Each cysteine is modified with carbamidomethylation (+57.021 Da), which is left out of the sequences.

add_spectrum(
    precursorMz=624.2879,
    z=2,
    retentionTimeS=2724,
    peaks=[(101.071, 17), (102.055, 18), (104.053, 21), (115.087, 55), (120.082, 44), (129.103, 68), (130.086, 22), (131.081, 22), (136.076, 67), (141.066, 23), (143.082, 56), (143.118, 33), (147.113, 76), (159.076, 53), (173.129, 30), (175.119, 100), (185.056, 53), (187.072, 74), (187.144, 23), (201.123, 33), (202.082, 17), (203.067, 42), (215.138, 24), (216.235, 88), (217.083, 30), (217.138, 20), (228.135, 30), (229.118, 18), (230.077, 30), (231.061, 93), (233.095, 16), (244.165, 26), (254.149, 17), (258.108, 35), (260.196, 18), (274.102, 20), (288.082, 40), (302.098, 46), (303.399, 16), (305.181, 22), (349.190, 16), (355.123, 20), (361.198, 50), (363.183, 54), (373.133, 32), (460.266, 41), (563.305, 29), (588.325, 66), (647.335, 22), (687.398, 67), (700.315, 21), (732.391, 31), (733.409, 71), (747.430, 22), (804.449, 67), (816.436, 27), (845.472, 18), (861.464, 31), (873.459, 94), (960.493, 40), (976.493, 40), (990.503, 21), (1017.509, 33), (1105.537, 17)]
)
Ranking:
  DDGSGEVQVWR - 99%
PTMs: none
Molecular formula: C52H78N16O20
Theoretical neutral mass: 1246.5578 Da
Mass error: +2.7 ppm
Bond coverage: 9 of 10
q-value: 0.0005
Observed mass: 1246.561 Da
Peptide ends: one end was not made by the enzyme
Order not fixed by the main ion series: none
Identified fragments: [(175.119, "y1"), (361.198, "y2"), (460.266, "y3"), (588.325, "y4"), (687.398, "y5"), (816.436, "y6"), (873.459, "y7"), (960.493, "y8"), (1017.509, "y9"), (231.061, "b2"), (288.082, "b3"), (203.067, "a2"), (202.082, "internal GSG"), (274.102, "internal SGE"), (101.071, "imm. Q"), (102.055, "imm. E")]

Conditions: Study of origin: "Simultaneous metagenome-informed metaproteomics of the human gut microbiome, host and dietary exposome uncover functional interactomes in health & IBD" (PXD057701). Organisms in this study: Homo sapiens and Mus musculus. Digestion enzyme: trypsin. The technique used to fragment the peptides was HCD.